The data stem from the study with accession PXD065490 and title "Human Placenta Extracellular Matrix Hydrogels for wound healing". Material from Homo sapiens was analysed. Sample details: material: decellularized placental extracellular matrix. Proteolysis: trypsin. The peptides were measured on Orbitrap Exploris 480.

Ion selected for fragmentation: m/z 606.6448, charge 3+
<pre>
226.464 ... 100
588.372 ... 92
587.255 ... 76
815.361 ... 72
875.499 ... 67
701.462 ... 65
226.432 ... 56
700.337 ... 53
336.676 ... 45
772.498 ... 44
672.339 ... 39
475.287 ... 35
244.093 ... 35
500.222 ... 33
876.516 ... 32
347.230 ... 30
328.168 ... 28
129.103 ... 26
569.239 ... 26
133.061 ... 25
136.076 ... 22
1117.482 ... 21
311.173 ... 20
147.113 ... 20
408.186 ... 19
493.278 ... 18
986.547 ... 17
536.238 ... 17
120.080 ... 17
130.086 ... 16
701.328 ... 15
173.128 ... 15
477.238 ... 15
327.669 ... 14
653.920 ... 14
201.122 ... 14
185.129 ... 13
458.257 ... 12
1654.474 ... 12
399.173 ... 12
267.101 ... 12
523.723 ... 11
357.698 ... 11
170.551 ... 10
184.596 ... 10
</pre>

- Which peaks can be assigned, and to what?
  y1 147.113
y3 347.230
y4 475.287
y5 588.372
y6 701.462
y7 772.498
y8 875.499
b3 328.168
b5 500.222
b6 587.255
b7 700.337
b8 815.361
b8²⁺ 408.186
b10²⁺ 523.723
b11 1117.482
y1-H2O 129.103
y1-NH3 130.086
y4-NH3 458.257
y9-NH3 986.547
y9-H2O²⁺ 493.278
b6-H2O 569.239
a7 672.339
internal-SI-CO 173.128
internal-AL 185.129
internal-SI 201.122
internal-DQ 244.093

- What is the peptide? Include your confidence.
  GNRGDSIDQCALIQSIK
Probability correct: 99%

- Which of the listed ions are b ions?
  b3, b5, b6, b7, b8, b10 and b11.

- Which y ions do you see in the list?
  y1, y3, y4, y5, y6, y7 and y8.

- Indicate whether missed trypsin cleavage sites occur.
  Missed after R3; count 1.